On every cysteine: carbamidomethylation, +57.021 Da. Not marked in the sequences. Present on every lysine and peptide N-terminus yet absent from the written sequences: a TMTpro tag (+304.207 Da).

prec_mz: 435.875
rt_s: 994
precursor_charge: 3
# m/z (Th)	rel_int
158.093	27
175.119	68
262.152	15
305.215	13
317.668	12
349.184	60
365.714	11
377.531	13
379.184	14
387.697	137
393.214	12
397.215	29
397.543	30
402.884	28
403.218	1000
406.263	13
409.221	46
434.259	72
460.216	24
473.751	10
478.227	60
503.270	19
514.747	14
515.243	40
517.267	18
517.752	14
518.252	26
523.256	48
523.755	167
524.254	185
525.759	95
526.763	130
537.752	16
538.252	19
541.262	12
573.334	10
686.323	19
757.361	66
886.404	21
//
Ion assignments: 158.09 [y_1-NH3]; 175.12 [y_1]; 262.15 [y_2]; 305.22 [tag ion]; 317.67 [y_5++]; 349.18 [y_3]; 365.71 [b_4-H3PO4++]; 387.70 [y_7-H3PO4++]; 403.22 [prec-H3PO4+++]; 406.26 [a_1]; 434.26 [b_1]; 460.22 [y_4-H2O]; 473.75 [b_6-H3PO4++]; 478.23 [y_4]; 517.27 [b_7-H3PO4++]
Best candidate: EAS(+79.97)RESSR
Confidence in the match: firm, 99%
PTMs: phosphorylation on S3
Calculated monoisotopic mass: 1304.6046 Da
Explained intensity: 59%
Source protein: CLIP-associating protein 2 (CLASP2, O75122)
Observed mass: 1304.603 Da
Residues whose order the peaks leave open: A2-S3

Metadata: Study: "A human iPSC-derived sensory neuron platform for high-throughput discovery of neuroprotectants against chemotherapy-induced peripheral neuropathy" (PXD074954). This one is from Homo sapiens. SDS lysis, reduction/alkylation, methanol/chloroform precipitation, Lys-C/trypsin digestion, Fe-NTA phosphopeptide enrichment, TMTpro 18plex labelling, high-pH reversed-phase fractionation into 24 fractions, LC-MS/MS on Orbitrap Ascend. The sample: run type: fraction series; extract: Fe-NTA phosphopeptide enrichment; fraction: 17. Protease for the digest: trypsin. MS instrument: Orbitrap Ascend | fragmentation: HCD.